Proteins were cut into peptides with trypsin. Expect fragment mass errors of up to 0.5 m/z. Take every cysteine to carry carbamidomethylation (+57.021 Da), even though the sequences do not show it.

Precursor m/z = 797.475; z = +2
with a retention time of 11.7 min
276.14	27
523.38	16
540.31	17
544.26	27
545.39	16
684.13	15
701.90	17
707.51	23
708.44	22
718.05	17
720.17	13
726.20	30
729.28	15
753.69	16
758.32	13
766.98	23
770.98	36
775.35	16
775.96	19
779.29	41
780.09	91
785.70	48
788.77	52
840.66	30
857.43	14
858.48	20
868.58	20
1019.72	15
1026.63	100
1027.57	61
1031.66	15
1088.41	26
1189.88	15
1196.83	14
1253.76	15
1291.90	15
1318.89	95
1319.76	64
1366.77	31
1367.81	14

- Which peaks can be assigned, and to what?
  276.14 -> y2 | 540.31 -> a6 | 684.13 -> y14++ | 788.77 -> precursor-H2O++ | 1019.72 -> b11 | 1026.63 -> y10 | 1027.57 -> y10 isotope | 1189.88 -> b13 | 1196.83 -> y12 | 1253.76 -> y13 | 1318.89 -> b14 | 1319.76 -> b14 isotope | 1366.77 -> y14 | 1367.81 -> y14 isotope

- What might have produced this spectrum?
  ARLGGIPVGVVAVETR
Match probability: 0.99
Other contenders: none close

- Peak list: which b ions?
  b11, b13 and b14.

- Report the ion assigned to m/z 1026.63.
  The identity of the m/z 1026.63 peak is y10: the last 10 residues (PVGVVAVETR), charge 1+.

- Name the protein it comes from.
  Acetyl-CoA carboxylase 1 (Acaca, Q5SWU9), residues 1975 to 1990.